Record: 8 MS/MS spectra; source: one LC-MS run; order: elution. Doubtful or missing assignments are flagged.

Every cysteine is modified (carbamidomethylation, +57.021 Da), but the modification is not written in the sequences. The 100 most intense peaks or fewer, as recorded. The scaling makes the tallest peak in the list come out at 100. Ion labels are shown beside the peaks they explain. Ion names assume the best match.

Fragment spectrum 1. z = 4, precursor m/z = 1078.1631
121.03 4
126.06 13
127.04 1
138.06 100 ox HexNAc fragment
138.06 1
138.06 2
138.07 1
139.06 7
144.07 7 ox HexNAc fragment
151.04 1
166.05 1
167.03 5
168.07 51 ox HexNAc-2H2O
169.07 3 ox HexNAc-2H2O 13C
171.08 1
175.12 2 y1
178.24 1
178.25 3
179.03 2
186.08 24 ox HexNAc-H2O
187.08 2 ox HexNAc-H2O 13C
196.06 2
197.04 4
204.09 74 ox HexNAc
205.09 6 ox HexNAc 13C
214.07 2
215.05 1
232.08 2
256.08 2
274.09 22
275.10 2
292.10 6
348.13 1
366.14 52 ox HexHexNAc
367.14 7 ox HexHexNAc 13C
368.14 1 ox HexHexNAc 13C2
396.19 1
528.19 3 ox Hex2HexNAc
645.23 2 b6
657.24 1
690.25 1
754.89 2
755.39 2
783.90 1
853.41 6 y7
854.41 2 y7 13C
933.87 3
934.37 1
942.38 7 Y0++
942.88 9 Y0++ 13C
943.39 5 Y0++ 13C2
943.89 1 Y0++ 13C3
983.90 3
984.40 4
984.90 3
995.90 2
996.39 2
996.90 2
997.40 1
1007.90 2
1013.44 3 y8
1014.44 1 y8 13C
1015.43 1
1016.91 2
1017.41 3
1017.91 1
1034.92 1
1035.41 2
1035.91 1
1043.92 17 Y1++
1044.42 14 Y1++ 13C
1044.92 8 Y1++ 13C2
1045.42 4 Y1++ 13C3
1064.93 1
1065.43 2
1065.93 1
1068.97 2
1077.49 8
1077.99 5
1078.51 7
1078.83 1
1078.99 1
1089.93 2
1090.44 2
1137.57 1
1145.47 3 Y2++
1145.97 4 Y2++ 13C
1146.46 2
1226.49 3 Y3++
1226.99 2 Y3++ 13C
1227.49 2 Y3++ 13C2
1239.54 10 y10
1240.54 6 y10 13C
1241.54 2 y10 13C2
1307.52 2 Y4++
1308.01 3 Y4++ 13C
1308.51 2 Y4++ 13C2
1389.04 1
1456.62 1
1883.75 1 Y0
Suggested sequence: GPNCSEPECPGNCHLR plus an N-glycan near 2426 Da; its composition is open (0.90)

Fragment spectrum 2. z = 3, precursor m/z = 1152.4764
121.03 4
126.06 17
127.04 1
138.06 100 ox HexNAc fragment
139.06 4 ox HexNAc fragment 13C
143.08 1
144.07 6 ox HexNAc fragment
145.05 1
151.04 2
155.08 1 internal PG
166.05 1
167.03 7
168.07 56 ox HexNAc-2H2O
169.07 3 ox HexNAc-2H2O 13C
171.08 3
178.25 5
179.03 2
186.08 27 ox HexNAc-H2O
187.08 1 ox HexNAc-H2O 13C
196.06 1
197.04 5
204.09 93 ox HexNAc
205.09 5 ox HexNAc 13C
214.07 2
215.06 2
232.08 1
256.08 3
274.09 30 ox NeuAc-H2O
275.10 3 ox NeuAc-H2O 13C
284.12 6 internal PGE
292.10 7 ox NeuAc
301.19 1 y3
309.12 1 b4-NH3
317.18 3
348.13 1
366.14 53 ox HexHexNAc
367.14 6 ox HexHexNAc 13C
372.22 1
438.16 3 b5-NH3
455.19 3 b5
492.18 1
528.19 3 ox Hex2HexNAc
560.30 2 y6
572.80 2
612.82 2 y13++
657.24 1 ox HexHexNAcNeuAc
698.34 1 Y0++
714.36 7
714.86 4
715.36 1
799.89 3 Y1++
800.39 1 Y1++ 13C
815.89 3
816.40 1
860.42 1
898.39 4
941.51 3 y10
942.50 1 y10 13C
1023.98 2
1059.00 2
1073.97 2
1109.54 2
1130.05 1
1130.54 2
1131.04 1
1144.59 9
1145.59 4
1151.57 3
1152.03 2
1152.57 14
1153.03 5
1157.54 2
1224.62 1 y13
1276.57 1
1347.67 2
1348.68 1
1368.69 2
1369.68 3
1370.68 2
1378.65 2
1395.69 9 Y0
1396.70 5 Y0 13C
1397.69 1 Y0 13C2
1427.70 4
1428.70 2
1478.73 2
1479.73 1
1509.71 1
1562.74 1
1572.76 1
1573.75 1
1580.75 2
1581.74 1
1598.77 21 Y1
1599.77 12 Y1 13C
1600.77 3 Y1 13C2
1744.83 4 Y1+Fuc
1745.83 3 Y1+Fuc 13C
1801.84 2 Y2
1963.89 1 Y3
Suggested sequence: GNPGEPGLN[Glycan:HexNAc4Hex5Fuc1NeuAc1]GTTGPK (0.90)
Precursor mass error: -1.9 ppm

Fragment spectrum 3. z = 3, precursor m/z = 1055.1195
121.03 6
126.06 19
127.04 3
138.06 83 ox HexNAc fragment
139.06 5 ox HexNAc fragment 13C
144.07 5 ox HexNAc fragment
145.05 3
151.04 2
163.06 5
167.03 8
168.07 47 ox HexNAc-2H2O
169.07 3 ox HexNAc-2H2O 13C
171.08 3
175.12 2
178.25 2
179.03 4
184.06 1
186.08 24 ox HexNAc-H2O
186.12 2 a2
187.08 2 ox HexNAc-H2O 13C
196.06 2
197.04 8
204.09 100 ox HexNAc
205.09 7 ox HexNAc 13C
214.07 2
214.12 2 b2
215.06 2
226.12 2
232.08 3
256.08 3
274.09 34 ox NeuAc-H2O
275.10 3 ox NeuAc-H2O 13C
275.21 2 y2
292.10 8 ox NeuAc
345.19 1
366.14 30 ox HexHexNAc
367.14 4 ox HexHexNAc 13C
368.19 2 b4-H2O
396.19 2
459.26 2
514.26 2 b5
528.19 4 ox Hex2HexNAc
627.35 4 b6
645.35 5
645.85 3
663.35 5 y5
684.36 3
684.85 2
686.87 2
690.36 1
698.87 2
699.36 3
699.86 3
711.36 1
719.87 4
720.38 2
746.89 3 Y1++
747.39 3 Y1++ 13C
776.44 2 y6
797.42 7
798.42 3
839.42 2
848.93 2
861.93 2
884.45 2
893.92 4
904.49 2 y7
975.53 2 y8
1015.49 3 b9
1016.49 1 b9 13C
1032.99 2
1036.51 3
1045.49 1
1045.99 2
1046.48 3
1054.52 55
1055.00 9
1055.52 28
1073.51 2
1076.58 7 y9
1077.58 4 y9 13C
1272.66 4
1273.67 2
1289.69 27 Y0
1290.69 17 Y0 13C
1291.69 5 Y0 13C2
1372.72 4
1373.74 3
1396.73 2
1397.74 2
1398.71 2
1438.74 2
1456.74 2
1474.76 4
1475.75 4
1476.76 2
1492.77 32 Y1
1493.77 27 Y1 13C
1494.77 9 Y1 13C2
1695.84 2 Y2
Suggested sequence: N[Glycan:HexNAc3Hex6NeuAc1]VTAQICIDKK via the M+1 peak (0.90)

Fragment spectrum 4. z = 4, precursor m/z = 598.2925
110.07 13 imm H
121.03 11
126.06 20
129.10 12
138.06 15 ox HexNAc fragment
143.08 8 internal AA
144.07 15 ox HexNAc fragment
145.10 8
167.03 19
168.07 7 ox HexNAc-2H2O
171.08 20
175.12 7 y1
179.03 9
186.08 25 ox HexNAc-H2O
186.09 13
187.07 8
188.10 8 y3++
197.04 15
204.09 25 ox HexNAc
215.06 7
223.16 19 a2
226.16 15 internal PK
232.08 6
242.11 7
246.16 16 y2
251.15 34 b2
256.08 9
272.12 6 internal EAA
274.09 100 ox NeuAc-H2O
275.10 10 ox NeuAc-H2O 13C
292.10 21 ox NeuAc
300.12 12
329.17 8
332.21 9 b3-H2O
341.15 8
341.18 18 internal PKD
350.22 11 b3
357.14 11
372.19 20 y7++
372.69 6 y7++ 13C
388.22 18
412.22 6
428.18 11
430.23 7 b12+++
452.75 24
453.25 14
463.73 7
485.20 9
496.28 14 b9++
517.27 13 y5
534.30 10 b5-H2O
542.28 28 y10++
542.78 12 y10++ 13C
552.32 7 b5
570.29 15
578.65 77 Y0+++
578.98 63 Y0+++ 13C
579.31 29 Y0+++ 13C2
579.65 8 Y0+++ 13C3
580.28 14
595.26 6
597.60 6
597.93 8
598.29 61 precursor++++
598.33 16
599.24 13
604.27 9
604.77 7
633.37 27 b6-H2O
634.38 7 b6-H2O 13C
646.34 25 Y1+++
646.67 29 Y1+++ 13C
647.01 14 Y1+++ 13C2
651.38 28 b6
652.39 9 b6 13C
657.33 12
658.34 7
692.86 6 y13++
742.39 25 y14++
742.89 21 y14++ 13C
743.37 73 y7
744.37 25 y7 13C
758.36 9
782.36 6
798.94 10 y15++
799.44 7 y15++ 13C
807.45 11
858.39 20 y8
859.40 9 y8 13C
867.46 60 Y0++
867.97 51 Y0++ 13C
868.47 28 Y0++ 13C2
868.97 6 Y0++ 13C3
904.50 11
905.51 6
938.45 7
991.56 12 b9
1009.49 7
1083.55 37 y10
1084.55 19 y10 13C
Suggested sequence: HLVTTVPKDPEAAEAR + O-linked sugar of composition HexNAc1Hex1NeuAc1 (+656.228 Da) (site open) (0.90)

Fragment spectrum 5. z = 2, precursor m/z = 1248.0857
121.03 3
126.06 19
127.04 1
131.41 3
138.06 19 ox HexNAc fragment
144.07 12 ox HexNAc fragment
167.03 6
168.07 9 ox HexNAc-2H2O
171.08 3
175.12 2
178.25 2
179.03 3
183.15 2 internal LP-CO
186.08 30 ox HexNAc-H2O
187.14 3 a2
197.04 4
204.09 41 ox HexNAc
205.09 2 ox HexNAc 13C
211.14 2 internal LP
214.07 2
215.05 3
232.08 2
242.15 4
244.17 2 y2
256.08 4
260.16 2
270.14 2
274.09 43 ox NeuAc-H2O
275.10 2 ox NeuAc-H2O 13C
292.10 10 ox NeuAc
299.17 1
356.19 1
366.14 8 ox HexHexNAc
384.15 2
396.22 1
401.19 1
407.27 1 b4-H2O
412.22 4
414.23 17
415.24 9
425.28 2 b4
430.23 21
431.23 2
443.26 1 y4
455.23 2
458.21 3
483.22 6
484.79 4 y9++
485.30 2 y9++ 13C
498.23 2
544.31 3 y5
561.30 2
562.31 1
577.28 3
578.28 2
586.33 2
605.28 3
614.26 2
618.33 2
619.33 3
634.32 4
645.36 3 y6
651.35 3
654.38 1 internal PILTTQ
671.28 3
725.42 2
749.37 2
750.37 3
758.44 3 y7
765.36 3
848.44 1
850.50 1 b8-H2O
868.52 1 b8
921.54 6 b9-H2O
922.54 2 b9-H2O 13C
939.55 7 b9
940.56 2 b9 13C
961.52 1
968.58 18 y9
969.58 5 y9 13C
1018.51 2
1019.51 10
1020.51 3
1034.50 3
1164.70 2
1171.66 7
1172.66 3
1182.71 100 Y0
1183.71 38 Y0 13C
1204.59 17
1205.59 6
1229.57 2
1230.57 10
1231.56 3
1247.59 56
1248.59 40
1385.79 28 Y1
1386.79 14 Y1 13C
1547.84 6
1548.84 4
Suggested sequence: TLPILTTQAPK + O-linked sugar of composition HexNAc2Hex2NeuAc2 (+1312.455 Da) (site open) (0.90)

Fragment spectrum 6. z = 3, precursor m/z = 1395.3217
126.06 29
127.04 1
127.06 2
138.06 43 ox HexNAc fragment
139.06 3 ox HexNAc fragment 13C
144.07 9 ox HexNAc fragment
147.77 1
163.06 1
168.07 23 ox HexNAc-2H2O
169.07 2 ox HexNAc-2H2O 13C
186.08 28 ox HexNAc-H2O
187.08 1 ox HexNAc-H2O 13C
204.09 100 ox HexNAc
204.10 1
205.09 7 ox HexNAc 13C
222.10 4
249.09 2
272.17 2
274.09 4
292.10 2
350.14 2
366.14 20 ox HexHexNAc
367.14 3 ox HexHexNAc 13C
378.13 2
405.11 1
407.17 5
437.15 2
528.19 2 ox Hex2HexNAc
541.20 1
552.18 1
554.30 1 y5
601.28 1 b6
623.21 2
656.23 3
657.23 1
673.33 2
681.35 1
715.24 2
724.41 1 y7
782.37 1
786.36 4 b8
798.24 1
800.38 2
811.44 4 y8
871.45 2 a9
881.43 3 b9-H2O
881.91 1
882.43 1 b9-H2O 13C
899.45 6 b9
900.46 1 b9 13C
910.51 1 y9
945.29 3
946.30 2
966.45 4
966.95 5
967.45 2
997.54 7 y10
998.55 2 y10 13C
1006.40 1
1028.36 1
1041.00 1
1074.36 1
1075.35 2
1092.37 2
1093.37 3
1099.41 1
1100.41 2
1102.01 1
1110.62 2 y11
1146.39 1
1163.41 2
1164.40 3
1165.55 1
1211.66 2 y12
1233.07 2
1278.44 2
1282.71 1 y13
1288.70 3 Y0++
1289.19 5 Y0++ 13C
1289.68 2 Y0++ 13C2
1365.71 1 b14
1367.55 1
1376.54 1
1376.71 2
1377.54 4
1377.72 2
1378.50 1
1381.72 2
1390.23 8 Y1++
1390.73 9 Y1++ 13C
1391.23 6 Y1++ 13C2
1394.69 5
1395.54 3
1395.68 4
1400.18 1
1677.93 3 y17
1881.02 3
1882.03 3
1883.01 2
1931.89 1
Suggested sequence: GVVTDEQGIPIANATISVSGINHGVK, glycosylated (about 1607 Da of glycan, composition uncertain), taking the precursor as the M+1 isotope peak (0.90)

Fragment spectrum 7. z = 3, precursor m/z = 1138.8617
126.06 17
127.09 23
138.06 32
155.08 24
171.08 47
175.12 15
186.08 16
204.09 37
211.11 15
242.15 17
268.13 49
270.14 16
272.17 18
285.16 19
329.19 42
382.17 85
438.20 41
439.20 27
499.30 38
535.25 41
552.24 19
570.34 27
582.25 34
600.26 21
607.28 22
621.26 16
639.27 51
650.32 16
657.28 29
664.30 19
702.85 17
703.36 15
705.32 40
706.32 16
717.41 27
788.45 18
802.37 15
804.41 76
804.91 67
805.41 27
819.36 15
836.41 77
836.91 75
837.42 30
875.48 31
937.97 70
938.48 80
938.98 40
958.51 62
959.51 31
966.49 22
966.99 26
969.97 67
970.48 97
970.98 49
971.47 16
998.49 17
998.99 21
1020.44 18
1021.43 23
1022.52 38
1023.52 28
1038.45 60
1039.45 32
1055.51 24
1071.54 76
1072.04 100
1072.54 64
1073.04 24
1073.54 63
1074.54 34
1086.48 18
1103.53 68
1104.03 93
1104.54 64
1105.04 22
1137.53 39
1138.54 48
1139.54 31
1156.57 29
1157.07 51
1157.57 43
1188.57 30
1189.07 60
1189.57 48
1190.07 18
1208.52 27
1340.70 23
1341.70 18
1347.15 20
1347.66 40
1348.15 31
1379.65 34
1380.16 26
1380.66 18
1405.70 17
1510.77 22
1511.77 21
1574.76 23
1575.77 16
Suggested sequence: unknown

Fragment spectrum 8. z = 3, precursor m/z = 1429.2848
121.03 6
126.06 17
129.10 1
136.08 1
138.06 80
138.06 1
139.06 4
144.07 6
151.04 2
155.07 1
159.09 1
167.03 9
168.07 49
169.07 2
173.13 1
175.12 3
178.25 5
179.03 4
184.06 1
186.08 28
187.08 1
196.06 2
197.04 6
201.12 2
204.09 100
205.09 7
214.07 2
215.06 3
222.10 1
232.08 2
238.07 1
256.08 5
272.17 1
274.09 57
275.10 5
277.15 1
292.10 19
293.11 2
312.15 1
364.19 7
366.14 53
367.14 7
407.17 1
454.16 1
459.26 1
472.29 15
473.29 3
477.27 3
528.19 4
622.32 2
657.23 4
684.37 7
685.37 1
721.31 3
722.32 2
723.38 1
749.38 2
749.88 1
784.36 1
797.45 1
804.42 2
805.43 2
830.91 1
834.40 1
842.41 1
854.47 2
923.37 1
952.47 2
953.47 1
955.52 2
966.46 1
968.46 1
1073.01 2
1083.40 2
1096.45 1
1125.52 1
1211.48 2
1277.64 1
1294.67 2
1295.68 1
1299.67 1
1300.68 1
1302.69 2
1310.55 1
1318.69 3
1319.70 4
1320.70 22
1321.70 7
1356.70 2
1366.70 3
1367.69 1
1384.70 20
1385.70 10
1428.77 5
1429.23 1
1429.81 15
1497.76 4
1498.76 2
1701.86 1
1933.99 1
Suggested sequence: no confident match

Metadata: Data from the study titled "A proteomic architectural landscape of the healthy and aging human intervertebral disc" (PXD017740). The sample material stems from Homo sapiens. Sample details: material: intervertebral disc; extract: 4M guanidine hydrochloride extract, tryptic peptides; fraction: high pH reversed-phase fraction 2. The digesting enzyme was trypsin. Instrument used: Orbitrap Fusion Lumos. Fragmentation used: HCD.